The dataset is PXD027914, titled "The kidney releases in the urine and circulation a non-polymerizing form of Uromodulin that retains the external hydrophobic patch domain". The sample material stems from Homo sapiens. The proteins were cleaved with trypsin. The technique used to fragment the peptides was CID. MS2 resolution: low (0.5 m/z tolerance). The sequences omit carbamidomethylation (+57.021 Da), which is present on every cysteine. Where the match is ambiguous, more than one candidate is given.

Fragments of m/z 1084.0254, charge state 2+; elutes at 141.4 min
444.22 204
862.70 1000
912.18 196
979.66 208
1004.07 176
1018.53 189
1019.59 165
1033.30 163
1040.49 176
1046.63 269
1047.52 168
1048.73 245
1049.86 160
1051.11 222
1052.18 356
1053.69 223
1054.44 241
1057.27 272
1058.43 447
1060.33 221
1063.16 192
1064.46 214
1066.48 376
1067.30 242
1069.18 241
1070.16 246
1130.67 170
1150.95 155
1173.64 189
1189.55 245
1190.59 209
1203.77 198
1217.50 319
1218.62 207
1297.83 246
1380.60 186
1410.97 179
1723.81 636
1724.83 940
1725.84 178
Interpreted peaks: 1130.67 (y10), 1217.50 (y11 +S), 1380.60 (y12 +Y), 1723.81 (y15 +PVF), 862.70 (y15^2), 912.18 (y16^2 +V), 444.22 (b5), 1218.62 (y11 M+1)
Interpretation: N(+0.98)ASAVPVFYSSM(+15.99)STAMVIFK
Probability: 45%
Alternative assignments: N(+0.98)ASAVPVFYSSMSTAM(+15.99)VIFK - 30%
The fragments leave the site open.
Observed mass: 2166.036 Da